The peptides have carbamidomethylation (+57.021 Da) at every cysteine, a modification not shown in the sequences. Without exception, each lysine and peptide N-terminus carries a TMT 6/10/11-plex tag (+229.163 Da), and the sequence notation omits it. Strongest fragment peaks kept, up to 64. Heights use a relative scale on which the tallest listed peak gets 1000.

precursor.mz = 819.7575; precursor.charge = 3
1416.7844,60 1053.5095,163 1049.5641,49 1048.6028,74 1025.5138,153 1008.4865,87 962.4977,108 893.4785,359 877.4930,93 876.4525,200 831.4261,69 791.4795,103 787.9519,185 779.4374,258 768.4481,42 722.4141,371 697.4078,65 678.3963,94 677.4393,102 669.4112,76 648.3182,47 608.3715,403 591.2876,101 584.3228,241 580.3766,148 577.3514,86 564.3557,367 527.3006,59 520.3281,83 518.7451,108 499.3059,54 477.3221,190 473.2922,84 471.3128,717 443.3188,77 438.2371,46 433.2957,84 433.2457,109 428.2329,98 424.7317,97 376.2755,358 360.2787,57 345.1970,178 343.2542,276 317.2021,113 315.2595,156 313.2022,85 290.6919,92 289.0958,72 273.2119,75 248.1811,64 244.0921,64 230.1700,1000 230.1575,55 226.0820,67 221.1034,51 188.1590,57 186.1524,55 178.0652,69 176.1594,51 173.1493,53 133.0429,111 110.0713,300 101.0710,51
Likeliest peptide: IQHNGNCQLNEENLSTK (prob. 99%)
Modifications: only the fixed ones | Formula: C96[13C]8H171N29[15N]2O35S | Calculated monoisotopic mass: 2456.2484 Da | Bonds covered: 14 of 16 | Protein match: Splicing regulatory glutamine/lysine-rich protein 1 (SREK1, Q8WXA9) | Residues: 488-504 | Observed mass: 2456.251 Da
Fragment assignments:
230.1700 → whole tag
471.3128 → b2
608.3715 → b3
722.4141 → b4
564.3557 → y3
893.4785 → b6
376.2755 → y1
110.0713 → H immonium
343.2542 → b1
779.4374 → b5
876.4525 → b6-NH3
477.3221 → y2
1053.5095 → b7
315.2595 → a1
1025.5138 → a7
580.3766 → a3
133.0429 → C(cam) immonium
518.7451 → b7-NH3++
791.4795 → y5
677.4393 → y4
591.2876 → b8++
443.3188 → a2
289.0958 → int. CQ
226.0820 → int. NE-H2O
244.0921 → int. NE
230.1575 → y2-H2O++
101.0710 → Q immonium
1049.5641 → y7
438.2371 → b6-H2O++

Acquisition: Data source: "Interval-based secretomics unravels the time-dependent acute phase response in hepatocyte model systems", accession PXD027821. The analysed material came from Homo sapiens. Sample conditions: material: secretome (cell culture supernatant). Protease: trypsin. Data were collected on Q Exactive.